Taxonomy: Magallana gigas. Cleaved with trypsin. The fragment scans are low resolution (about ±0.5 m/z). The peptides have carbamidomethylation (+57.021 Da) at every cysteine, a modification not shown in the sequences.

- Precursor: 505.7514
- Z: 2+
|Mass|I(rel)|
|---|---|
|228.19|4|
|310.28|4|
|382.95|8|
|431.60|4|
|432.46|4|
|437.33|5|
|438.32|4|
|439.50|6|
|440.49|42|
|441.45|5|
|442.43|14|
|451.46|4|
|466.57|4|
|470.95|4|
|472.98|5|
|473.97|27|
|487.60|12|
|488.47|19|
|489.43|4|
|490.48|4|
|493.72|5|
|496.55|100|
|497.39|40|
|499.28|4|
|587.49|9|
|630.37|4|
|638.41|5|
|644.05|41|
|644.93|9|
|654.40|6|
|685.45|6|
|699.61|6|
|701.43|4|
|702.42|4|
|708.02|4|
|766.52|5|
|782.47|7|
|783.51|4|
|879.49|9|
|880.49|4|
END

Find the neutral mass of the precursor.
The neutral mass is 1009.488 Da, from (m/z − 1.00728) × 2.

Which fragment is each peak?
y2 +YK (310.28); y5 +TVQ (638.41); y6 +Q (766.52); b4 (473.97); b6 +VQ (701.43); precursor-H2O 2+ (496.55)

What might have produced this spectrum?
M[Oxidation]PQTVQYK
Probability correct: 0.99